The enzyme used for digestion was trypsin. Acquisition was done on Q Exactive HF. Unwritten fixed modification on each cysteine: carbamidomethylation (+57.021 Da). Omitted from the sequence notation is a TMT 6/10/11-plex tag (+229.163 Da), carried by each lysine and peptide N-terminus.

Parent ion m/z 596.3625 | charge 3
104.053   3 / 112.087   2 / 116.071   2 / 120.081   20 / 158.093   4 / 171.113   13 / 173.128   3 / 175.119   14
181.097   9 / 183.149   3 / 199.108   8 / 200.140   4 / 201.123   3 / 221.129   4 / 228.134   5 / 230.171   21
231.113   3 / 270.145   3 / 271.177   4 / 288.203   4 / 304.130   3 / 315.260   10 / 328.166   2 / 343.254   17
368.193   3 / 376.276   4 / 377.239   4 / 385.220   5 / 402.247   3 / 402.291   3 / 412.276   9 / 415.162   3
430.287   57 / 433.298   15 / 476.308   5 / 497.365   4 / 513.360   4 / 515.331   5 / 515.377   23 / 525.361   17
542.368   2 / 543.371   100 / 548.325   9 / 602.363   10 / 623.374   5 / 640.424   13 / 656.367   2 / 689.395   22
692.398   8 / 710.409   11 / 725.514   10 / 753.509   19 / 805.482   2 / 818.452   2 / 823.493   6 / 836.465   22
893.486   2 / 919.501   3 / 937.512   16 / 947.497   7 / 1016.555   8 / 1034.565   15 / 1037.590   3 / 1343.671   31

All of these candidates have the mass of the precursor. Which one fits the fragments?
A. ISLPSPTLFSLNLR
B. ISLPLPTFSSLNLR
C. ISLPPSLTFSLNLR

Answer: B
Matched ions (b and y): 9 for A, 14 for B and 9 for C.

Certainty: 99%
Labelled peaks:
  543.37 b3
  430.29 b2
  515.38 a3
  689.40 y6
  836.47 y7
  230.17 cleaved tag
  120.08 Imm-F
  753.51 b5
  343.25 b1
  525.36 b3-H2O
  937.51 y8
  1034.57 y9
  175.12 y1
  640.42 b4
  171.11 internal PT-CO
  315.26 a1
  725.51 a5
  602.36 y5
  181.10 internal PT-H2O
  412.28 b2-H2O
  1016.56 y9-H2O
  199.11 internal PT
  228.13 internal LN
  385.22 y3-NH3
  515.33 y4
  271.18 y2-NH3
  200.14 internal LN-CO
  158.09 y1-NH3
  288.20 y2
  402.29 a2
  402.25 y3
  919.50 y8-H2O
  173.13 internal SL-CO
  201.12 internal SL
  112.09 Imm-R-NH3
  818.45 y7-H2O